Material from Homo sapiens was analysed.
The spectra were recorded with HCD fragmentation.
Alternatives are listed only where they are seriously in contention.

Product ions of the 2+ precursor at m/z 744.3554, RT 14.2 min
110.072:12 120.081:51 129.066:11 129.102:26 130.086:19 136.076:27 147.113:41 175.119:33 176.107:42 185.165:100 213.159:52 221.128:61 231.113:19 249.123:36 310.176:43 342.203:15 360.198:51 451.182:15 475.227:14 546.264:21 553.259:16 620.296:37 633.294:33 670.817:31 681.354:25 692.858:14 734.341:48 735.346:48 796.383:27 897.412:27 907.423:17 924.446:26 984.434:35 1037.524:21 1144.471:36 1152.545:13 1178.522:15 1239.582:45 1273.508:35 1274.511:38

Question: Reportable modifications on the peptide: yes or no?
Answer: No, nothing to report.

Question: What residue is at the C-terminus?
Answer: Lysine, i.e. K.

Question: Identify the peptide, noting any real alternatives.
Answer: FTSDLQDKNEYK 99%

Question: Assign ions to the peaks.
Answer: [(120.081, "imm. F"), (129.102, "y1-H2O"), (130.086, "y1-NH3"), (136.076, "imm. Y"), (147.113, "y1"), (221.128, "a2"), (231.113, "b2-H2O"), (249.123, "b2"), (310.176, "y2"), (451.182, "b4"), (553.259, "y4"), (620.296, "y10++"), (670.817, "y11++"), (681.354, "y5"), (735.346, "p-H2O++"), (796.383, "y6"), (924.446, "y7"), (1037.524, "y8"), (1152.545, "y9"), (1178.522, "b10"), (1239.582, "y10")]

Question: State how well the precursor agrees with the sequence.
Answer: Error in ppm: +1.5 (calculated m/z 744.3543).

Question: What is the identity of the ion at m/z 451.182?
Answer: At m/z 451.182: b4, corresponding to the first 4 residues (FTSD), charge 1+.

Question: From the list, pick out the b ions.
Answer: b2, b4 and b10.